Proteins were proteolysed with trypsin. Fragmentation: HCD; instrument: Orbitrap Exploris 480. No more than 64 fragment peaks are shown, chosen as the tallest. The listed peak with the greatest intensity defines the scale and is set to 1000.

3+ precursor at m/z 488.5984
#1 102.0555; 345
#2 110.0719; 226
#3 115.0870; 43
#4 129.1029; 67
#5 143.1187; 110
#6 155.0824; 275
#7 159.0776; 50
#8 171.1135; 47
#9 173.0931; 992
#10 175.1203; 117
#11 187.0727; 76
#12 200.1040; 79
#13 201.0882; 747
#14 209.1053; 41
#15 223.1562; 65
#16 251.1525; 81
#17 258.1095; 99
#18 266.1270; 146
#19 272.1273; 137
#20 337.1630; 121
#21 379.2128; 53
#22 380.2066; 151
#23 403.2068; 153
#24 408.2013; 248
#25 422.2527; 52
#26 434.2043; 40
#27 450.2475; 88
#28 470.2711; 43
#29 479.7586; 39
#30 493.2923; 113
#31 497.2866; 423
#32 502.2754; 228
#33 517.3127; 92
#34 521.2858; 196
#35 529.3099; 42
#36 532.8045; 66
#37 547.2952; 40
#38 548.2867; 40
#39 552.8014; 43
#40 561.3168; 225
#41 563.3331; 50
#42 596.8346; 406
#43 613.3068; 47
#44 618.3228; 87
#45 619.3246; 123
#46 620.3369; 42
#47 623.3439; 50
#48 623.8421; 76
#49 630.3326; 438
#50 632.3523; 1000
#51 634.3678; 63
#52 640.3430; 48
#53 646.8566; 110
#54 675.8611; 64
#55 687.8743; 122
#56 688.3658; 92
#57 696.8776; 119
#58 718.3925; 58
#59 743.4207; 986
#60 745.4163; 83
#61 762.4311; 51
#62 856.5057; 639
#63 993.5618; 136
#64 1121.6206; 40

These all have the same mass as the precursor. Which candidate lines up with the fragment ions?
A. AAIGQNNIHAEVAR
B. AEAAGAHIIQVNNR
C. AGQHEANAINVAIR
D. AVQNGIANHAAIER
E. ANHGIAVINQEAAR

AEAAGAHIIQVNNR, choice B.

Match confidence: 99%
Annotation: imm E (102.0555), imm H (110.0719), a2 (173.0931), y1 (175.1203), internal AAG (200.1040), b2 (201.0882), internal AH (209.1053), internal HI-28 (223.1562), internal HI (251.1525), internal GAH (266.1270), b3 (272.1273), internal AGAH (337.1630), internal GAHI (379.2128), y3 (403.2068), y8^2 (497.2866), y4 (502.2754), y9^2 (532.8045), y10-17^2 (552.8014), y10^2 (561.3168), y11^2 (596.8346), y5-17 (613.3068), y12-17^2 (623.8421), y5 (630.3326), y12^2 (632.3523), y13-18^2 (687.8743), y13-17^2 (688.3658), y13^2 (696.8776), y6 (743.4207), y7 (856.5057), y8 (993.5618), y10 (1121.6206)